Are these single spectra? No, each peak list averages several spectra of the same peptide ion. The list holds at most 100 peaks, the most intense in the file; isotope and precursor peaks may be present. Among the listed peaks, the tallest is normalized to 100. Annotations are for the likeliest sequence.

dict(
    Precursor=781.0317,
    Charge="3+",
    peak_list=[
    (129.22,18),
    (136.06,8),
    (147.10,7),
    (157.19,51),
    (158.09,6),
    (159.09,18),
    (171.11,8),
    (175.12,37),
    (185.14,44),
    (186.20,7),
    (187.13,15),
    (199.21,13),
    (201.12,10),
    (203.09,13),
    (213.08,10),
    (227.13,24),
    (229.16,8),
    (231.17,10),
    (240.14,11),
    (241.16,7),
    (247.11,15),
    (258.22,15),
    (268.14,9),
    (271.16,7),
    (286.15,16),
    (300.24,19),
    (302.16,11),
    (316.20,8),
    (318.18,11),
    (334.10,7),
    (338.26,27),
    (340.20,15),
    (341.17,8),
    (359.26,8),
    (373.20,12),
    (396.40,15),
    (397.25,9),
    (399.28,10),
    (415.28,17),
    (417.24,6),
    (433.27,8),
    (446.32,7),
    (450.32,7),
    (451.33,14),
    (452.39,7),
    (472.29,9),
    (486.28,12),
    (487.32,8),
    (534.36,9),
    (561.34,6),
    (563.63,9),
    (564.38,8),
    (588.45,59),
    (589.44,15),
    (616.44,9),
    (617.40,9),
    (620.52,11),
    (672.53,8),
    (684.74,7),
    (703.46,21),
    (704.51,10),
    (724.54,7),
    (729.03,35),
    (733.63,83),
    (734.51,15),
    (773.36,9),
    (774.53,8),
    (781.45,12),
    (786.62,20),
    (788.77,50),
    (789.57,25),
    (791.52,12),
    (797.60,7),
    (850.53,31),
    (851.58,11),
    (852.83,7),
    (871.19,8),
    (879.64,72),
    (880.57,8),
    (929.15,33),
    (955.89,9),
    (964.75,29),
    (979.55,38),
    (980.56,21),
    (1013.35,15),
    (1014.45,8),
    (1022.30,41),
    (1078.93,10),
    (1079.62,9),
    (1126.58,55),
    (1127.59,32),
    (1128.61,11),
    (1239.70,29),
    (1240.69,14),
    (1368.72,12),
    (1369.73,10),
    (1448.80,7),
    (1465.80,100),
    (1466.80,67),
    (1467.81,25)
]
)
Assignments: 175.12 -> y1 +R, 338.26 -> y2 +Y, 451.33 -> y3 +I, 588.45 -> y4 +H, 703.46 -> y5 +D, 850.53 -> y6 +F, 979.55 -> y7 +E, 1126.58 -> y8 +F, 1239.70 -> y9 +L, 620.52 -> y9^2, 1368.72 -> y10 +E, 1465.80 -> y11 +P, 733.63 -> y11^2, 797.60 -> y12^2 +Q, 955.89 -> y15^2 +STE, 1078.93 -> y17^2 +MD, 185.14 -> b2 +LA, 316.20 -> b3 +M, 433.27 -> y3-H2O, 1448.80 -> y11-NH3, 724.54 -> y11-H2O^2, 157.19 -> a2 or y1-H2O, 136.06 -> imm. Y, 589.44 -> y4 isotope, 704.51 -> y5 isotope, 851.58 -> y6 isotope, 980.56 -> y7 isotope, 1127.59 -> y8 isotope, 1240.69 -> y9 isotope, 1369.73 -> y10 isotope, 1466.80 -> y11 isotope
Peptide call: LAMDSTEQPELFEFDHIYR
Match probability: 0.99
PTMs: none
Chemical formula: C105H153N25O34S
Monoisotopic mass: 2340.0732 Da
Explained intensity: 47%
Order taken from the database: L1-A2, S5-E7

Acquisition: Biological source: Zea mays. Fragmentation type: HCD. Fragments were measured at unit resolution, so match them within 0.5 m/z.